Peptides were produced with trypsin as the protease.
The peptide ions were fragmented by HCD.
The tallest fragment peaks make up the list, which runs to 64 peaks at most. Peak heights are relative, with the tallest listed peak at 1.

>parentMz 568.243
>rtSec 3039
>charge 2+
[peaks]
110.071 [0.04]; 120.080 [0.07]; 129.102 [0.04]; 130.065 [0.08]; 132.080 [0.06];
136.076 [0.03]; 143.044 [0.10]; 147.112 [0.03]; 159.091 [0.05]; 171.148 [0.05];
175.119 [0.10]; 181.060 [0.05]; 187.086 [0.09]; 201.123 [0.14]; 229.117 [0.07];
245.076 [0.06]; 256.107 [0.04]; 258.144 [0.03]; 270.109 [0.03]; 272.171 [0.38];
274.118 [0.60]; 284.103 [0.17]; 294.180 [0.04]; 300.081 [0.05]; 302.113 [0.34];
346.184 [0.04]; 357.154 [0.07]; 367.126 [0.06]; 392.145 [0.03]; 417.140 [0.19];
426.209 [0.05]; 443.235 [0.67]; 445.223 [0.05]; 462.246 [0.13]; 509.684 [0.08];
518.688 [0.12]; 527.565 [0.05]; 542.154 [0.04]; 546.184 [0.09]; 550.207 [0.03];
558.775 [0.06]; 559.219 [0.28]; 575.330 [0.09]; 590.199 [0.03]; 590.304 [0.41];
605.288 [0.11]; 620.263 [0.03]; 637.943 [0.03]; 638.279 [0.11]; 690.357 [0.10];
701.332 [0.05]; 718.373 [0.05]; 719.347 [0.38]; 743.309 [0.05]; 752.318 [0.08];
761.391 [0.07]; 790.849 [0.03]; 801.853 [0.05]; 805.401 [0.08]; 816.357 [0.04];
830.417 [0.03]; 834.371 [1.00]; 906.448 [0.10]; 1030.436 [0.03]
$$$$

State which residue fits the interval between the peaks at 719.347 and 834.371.
The gap amounts to 115.024; the matching residue is aspartate (D) at residue mass 115.027.

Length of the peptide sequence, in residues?
9 residues long.

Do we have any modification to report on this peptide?
Nope.

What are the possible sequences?
DWDEFPNGR - 99%

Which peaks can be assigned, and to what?
imm. F = 120.080; imm. W = 159.091; y1 = 175.119; int(DE) = 245.076; a2 = 274.118; b2-18 = 284.103; b2 = 302.113; y3 = 346.184; int(DEF) = 392.145; b3 = 417.140; y4-17 = 426.209; y4 = 443.235; b4 = 546.184; y5 = 590.304; y6-18 = 701.332; y6 = 719.347; y7-18 = 816.357; y7 = 834.371

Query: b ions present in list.
b2, b3 and b4.

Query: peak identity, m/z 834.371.
The m/z 834.371 peak is y7, meaning the last 7 residues (DEFPNGR), charge 1+.

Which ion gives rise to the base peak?
It is y7 at m/z 834.371: the last 7 residues (DEFPNGR), charge 1+.

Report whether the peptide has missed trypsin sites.
No.